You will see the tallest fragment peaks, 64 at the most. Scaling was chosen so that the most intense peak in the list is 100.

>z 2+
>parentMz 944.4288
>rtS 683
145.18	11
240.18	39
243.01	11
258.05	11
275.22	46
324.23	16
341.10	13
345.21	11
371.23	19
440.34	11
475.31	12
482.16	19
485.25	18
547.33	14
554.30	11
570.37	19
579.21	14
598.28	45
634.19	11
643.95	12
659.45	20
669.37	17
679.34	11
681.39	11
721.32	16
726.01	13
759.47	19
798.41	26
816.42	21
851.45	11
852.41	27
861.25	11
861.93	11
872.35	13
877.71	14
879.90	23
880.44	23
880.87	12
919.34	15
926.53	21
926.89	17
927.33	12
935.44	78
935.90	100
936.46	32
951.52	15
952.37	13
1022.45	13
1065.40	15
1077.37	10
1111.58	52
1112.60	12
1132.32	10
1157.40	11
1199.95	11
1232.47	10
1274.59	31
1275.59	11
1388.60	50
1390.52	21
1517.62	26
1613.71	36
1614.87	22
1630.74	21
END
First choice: EKLENYC(+57.02)VMSDEDKK (almost certain, 99%)
Modifications: carbamidomethylation on C7
Molecular formula: C78H126N20O30S2
Mass error: +2.1 ppm
Matched intensity: 45%
Bond coverage: 11 of 14
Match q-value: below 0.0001
Interpreted peaks: 240.18 b2-H2O | 258.05 b2 | 275.22 y2 | 371.23 b3 | 634.19 y5 | 721.32 y6 | 759.47 b6-H2O or y12++ | 852.41 y7 | 879.90 y14++ | 919.34 b7-H2O | 935.90 parent-H2O++ | 951.52 y8 | 1111.58 y9 | 1112.60 y9 M+1 | 1274.59 y10 | 1275.59 y10 M+1 | 1388.60 y11 | 1517.62 y12 | 1613.71 b13 | 1614.87 b13 M+1 | 1630.74 y13

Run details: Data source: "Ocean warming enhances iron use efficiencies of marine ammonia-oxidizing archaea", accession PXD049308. The sample was taken from Nitrosopumilus maritimus SCM1. Experimental condition: strain: SCM1; material: whole cells; medium: trace metal clean medium with 1 mM ammonia. The protein sample was treated with trypsin for digestion. The experiment used Orbitrap Fusion as its mass spectrometer. MS2 resolution: low (0.5 m/z tolerance).